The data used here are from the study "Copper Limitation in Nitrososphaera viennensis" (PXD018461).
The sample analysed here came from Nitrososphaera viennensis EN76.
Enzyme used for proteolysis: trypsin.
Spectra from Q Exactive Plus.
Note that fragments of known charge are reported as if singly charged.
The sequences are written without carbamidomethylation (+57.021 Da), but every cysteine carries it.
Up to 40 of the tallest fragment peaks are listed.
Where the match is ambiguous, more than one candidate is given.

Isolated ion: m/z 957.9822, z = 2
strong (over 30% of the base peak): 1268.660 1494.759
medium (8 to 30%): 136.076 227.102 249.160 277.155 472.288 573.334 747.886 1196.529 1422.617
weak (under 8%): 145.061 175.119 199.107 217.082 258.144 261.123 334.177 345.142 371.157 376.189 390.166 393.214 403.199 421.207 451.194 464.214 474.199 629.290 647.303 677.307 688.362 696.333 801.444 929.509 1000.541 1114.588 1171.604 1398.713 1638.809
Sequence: YLGSPEPGNAQLDTPSLR - near certain, 99%
Modified residues: none | Monoisotopic mass: 1913.9483 Da | Protein match: Oxidoreductase, aldo/keto reductase family (NVIE_028260, A0A060HPN4) | Protein positions: 212-229 | Organism: Nitrososphaera viennensis | Precursor neutral mass: 1913.950 Da | Residues whose order the peaks leave open: Y1-L2, P5-E6, P15-L17
Fragment ions: {"y1": 175.119, "y4": 472.288, "y5": 573.334, "y6": 688.362, "y7": 801.444, "y8": 929.509, "y9": 1000.541, "y10": 1114.588, "y11": 1171.604, "y12": 1268.660, "y14": 1494.759, "y14²⁺": 747.886, "y16": 1638.809, "b2": 277.155, "b3": 334.177, "b4": 421.207, "b6": 647.303, "b4-H2O": 403.199, "b6-H2O": 629.290, "a2": 249.160, "a4": 393.214, "int(GS)": 145.061, "int(TP)": 199.107, "int(DT)": 217.082, "int(PE)": 227.102, "int(LGS)": 258.144, "int(GSPE)": 371.157, "Y immonium": 136.076}